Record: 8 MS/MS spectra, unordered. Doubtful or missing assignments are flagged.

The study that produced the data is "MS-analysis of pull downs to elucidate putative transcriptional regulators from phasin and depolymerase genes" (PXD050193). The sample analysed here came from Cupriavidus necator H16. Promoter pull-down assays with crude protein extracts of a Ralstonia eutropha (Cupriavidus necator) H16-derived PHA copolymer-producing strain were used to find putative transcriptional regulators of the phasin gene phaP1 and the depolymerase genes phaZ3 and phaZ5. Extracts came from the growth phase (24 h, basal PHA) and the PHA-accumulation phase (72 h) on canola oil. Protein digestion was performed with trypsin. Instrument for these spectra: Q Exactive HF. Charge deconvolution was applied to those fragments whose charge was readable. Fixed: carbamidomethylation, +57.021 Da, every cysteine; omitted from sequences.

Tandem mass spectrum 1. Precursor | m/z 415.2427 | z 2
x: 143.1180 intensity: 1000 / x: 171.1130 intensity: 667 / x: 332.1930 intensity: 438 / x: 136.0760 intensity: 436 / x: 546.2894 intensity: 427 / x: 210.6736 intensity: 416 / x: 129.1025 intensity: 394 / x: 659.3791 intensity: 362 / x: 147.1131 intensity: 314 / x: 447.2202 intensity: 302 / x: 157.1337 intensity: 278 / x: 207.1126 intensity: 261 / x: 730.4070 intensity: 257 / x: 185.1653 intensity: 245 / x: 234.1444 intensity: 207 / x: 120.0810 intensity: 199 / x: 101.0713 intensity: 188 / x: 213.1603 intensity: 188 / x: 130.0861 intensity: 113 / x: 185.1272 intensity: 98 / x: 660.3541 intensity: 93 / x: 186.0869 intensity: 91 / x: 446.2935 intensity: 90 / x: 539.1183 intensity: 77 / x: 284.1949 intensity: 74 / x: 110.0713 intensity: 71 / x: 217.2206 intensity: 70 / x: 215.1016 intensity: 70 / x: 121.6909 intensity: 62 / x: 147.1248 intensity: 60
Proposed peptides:
* VAIVDGQK (confidence 99%)
Ion assignments: 143.1180 is a2; 171.1130 is b2; 332.1930 is y3; 546.2894 is y5; 129.1025 is y1-H2O; 659.3791 is y6; 147.1131 is y1; 447.2202 is y4; 157.1337 is int(AI-CO); 730.4070 is y7; 185.1653 is int(IV-CO); 101.0713 is immonium Q; 213.1603 is int(IV); 130.0861 is y1-NH3; 185.1272 is int(AI); 186.0869 is int(GQ); 284.1949 is b3; 215.1016 is int(VD)

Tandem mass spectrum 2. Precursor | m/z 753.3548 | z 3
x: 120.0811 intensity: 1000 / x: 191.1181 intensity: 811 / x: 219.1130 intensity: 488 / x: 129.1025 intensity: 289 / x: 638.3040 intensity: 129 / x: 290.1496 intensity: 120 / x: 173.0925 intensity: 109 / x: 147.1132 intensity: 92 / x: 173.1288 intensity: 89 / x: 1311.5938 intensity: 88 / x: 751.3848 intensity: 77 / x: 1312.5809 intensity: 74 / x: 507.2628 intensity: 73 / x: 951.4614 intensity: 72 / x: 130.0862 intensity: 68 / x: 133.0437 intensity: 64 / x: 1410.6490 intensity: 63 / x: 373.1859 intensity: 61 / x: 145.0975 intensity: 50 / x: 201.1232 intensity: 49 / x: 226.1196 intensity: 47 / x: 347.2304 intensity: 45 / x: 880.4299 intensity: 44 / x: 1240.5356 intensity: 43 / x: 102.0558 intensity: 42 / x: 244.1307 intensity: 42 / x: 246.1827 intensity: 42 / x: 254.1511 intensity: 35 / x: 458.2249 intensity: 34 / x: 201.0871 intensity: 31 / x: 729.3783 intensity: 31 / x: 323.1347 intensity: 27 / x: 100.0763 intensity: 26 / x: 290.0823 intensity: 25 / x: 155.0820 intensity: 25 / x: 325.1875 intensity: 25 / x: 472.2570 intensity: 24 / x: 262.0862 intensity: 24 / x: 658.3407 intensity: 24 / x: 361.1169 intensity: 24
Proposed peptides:
* AFATVDDKVACEAELMCTVK (confidence 99%)
Ion assignments: 120.0811 is immonium F; 191.1181 is a2; 219.1130 is b2; 129.1025 is y1-H2O; 638.3040 is y5; 290.1496 is b3; 173.0925 is int(AT); 147.1132 is y1; 173.1288 is int(TV-CO); 1311.5938 is y11; 751.3848 is y6; 507.2628 is y4; 951.4614 is y8; 130.0862 is y1-NH3; 133.0437 is immonium C(cam); 1410.6490 is y12; 373.1859 is b4-H2O; 145.0975 is int(AT-CO); 201.1232 is int(TV); 347.2304 is y3; 880.4299 is y7; 1240.5356 is y10; 102.0558 is immonium E; 244.1307 is int(DK); 246.1827 is y2; 458.2249 is int(VDDK); 201.0871 is int(EA); 290.0823 is int(CE); 155.0820 is int(AT-H2O); 472.2570 is b5-H2O; 262.0862 is int(CT); 361.1169 is int(ACE)

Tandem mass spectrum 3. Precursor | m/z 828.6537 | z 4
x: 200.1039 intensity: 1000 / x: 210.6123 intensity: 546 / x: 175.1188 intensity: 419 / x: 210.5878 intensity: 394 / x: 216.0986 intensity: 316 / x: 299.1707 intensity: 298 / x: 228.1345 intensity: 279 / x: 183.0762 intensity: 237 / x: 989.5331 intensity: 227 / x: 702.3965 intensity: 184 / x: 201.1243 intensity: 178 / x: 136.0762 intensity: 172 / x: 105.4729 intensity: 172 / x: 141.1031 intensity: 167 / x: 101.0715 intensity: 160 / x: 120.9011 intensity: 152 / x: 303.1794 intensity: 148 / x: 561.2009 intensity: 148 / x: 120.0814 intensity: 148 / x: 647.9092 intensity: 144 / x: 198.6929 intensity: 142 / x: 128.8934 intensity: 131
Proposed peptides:
* AQVINTNSLSLM(+15.99)TQNNM(+15.99)NTSQSSLNTAIQR (confidence 60%)
Ion assignments: 200.1039 is b2; 175.1188 is y1; 216.0986 is int(NT); 299.1707 is b3; 228.1345 is int(QV); 183.0762 is b2-NH3; 989.5331 is y9; 702.3965 is y6; 201.1243 is int(SL); 101.0715 is immonium Q; 303.1794 is y2

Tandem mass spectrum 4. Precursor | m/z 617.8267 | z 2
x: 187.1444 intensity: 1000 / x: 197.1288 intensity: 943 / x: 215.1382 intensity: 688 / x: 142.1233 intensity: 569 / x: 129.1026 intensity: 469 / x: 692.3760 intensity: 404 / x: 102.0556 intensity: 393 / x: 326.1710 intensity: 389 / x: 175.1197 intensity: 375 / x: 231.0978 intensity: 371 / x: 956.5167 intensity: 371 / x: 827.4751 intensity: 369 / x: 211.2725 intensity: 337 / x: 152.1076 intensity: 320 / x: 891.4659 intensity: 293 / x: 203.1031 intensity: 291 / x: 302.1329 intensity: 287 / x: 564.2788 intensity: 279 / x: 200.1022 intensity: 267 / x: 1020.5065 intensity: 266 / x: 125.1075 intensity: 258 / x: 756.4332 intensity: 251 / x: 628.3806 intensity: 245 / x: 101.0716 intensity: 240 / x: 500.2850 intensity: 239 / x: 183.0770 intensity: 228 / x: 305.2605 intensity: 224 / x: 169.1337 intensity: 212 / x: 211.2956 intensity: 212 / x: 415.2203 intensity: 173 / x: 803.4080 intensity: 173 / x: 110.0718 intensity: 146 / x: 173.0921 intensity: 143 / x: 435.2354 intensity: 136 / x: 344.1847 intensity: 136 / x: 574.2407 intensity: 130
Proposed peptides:
* LTEAQKEM(+15.99)LR (confidence 99%)
Ion assignments: 187.1444 is a2; 197.1288 is b2-H2O; 215.1382 is b2; 692.3760 is y5; 102.0556 is immonium E; 326.1710 is b3-H2O; 175.1197 is y1; 231.0978 is int(TE); 956.5167 is y8-CH4SO; 827.4751 is y7-CH4SO; 891.4659 is y7; 203.1031 is int(TE-CO); 302.1329 is int(TEA); 564.2788 is y4; 200.1022 is int(AQ); 1020.5065 is y8; 756.4332 is y6-CH4SO; 101.0716 is immonium Q; 415.2203 is b4; 803.4080 is y6-NH3; 435.2354 is y3; 344.1847 is b3

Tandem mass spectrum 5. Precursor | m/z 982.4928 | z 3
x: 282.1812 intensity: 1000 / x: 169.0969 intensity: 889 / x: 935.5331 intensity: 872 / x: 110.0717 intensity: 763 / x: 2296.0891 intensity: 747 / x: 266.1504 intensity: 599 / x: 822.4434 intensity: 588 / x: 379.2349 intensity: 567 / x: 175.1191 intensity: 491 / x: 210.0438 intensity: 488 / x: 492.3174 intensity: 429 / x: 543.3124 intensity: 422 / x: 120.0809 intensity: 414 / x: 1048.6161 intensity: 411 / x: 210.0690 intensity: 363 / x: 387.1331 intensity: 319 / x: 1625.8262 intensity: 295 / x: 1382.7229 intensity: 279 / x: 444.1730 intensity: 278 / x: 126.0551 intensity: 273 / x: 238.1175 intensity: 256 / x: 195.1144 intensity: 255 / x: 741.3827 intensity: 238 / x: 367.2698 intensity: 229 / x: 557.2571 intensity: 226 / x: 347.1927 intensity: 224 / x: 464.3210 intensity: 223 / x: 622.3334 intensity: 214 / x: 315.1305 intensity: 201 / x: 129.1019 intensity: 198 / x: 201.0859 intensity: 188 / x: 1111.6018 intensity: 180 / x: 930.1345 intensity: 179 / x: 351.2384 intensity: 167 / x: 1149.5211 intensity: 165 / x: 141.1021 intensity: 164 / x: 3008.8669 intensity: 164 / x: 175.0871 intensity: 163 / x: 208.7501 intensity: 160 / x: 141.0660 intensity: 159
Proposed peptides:
* GTPPALLPECFHNEGNYIISLSNFVR (confidence 90%)
Ion assignments: 282.1812 is int(PAL); 935.5331 is y8; 110.0717 is immonium H; 2296.0891 is y19; 266.1504 is int(PPA); 822.4434 is y7; 379.2349 is int(PPAL); 175.1191 is y1; 492.3174 is int(PPALL); 120.0809 is immonium F; 1048.6161 is y9; 387.1331 is int(PEC); 1625.8262 is y14; 238.1175 is b3-H2O; 622.3334 is y5; 141.0660 is b2-H2O

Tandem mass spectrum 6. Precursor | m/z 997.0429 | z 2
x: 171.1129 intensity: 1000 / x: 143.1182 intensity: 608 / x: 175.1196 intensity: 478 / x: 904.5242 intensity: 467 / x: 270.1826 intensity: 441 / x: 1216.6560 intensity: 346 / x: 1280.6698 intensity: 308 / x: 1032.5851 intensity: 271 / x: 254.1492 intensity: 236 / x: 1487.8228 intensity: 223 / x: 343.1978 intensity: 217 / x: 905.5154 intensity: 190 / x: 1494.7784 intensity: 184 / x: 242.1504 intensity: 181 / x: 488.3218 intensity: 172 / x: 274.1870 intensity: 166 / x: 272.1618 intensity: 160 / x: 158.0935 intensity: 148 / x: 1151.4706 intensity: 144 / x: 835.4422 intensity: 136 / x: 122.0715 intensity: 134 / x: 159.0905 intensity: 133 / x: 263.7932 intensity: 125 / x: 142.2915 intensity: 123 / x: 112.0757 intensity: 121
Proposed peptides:
* VAVATGTITM(+15.99)QPATFTLVR (confidence 99%)
Ion assignments: 171.1129 is b2; 143.1182 is a2; 175.1196 is y1; 904.5242 is y8; 270.1826 is b3; 1280.6698 is y11; 1032.5851 is y9; 254.1492 is int(VAT-H2O); 1487.8228 is y14-CH4SO; 343.1978 is int(AVAT); 1494.7784 is y13; 242.1504 is int(AVA); 488.3218 is y4; 274.1870 is y2; 272.1618 is int(VAT); 158.0935 is y1-NH3

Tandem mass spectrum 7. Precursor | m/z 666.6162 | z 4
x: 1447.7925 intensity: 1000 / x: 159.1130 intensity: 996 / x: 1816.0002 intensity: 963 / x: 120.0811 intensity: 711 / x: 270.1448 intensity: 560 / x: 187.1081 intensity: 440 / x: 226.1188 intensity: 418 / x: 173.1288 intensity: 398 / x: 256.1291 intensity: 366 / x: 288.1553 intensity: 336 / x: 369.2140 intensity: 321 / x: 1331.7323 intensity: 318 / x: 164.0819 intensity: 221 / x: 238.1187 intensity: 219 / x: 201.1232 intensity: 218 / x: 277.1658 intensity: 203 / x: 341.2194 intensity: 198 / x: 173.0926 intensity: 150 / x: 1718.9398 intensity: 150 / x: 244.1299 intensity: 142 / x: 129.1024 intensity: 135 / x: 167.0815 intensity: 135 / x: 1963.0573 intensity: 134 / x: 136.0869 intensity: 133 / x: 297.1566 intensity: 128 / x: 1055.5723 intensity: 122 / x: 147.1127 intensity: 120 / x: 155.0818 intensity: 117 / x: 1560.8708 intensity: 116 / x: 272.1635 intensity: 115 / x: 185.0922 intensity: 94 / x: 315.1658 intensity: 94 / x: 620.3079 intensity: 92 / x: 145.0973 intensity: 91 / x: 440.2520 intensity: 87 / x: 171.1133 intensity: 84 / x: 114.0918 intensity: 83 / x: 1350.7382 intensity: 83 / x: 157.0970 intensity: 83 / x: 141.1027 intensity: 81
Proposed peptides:
* SVTVAATAFPSALPAAQFRPHGLTPR (confidence 90%)
Ion assignments: 1447.7925 is y13; 159.1130 is a2; 1816.0002 is y17; 120.0811 is immonium F; 270.1448 is b3-H2O; 187.1081 is b2; 226.1188 is int(AAT-H2O); 173.1288 is int(VT-CO); 256.1291 is int(PSA); 288.1553 is b3; 369.2140 is b4-H2O; 238.1187 is int(PSA-H2O); 201.1232 is int(VT); 173.0926 is int(AT); 1718.9398 is y16; 244.1299 is int(AAT); 167.0815 is int(PS-H2O); 1963.0573 is y18; 155.0818 is int(AT-H2O); 1560.8708 is y14; 272.1635 is y5(2+); 185.0922 is int(PS); 315.1658 is int(AATA); 145.0973 is int(AT-CO); 440.2520 is b5-H2O; 171.1133 is int(VA); 1350.7382 is y12; 157.0970 is int(PS-CO)

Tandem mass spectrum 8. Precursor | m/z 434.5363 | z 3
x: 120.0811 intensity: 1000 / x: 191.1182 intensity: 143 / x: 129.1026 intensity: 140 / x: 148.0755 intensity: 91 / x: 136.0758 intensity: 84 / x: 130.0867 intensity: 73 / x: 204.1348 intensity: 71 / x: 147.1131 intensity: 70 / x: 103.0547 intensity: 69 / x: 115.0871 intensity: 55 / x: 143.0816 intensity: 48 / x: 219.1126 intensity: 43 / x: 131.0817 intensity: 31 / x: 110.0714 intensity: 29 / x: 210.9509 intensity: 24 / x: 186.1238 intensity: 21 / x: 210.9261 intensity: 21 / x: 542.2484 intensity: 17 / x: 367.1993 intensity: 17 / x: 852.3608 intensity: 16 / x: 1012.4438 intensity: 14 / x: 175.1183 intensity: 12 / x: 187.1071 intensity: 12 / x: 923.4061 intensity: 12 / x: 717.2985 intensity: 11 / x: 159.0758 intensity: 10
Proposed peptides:
* FAAAERECYGK (confidence 99%)
Ion assignments: 120.0811 is immonium F; 191.1182 is a2; 129.1026 is y1-H2O; 136.0758 is immonium Y; 130.0867 is y1-NH3; 204.1348 is y2; 147.1131 is y1; 115.0871 is int(AA-CO); 143.0816 is int(AA); 219.1126 is b2; 186.1238 is y2-H2O; 542.2484 is y9(2+); 367.1993 is y3; 1012.4438 is y8; 187.1071 is y2-NH3; 923.4061 is y7-H2O